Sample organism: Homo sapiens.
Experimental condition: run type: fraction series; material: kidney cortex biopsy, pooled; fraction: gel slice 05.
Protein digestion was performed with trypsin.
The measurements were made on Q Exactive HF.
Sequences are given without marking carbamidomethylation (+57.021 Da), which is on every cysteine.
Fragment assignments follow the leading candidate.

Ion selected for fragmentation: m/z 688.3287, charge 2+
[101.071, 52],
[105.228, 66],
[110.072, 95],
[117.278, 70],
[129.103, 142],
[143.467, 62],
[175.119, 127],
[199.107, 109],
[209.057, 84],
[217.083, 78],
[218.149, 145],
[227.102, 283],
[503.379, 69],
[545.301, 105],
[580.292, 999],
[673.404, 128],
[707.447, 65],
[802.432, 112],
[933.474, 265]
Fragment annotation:
- y1, 175.119
- y4, 545.301
- y5, 673.404
- y6, 802.432
- y7, 933.474
- y9^2+, 580.292
- b2, 217.083
- internal PE-CO, 199.107
- internal PE, 227.102
- immonium Q, 101.071
Best hit: TDPEMEKELQR (confident, 99%)
Cleavages seen: 6 of 10 | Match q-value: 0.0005 | From protein: Periplakin (PPL, O60437) | Location: 1240-1250